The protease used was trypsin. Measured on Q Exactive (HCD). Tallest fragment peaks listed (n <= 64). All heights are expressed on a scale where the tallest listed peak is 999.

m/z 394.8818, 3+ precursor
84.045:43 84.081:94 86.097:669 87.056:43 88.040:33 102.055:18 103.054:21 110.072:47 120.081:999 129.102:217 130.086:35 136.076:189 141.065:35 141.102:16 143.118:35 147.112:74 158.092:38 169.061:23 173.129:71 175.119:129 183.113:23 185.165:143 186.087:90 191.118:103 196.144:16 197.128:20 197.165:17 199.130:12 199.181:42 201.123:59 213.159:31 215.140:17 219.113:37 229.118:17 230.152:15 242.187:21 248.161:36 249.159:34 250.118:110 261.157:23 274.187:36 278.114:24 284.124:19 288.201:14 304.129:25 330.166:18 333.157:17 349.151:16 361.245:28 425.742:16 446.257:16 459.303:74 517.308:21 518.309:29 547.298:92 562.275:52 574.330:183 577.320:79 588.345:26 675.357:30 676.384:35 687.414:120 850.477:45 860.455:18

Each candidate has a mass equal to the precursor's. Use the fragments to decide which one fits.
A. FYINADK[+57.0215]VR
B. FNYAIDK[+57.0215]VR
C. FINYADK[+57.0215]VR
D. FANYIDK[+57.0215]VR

Option: D; peptide: FANYIDK[+57.0215]VR. Matching b and y ions: 5 for A, 6 for B, 6 for C and 9 for D.

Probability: 0.90
Annotation: 175.12 y1, 274.19 y2, 459.30 y3, 574.33 y4, 687.41 y5, 850.48 y6, 425.74 y6^2, 219.11 b2, 333.16 b3, 158.09 y1-NH3, 191.12 a2, 186.09 int(AN), 201.12 int(ID-CO), 229.12 int(ID), 250.12 int(NY-CO), 278.11 int(NY), 349.15 int(ANY), 86.10 immonium L/I, 87.06 immonium N, 88.04 immonium D, 120.08 immonium F, 136.08 immonium Y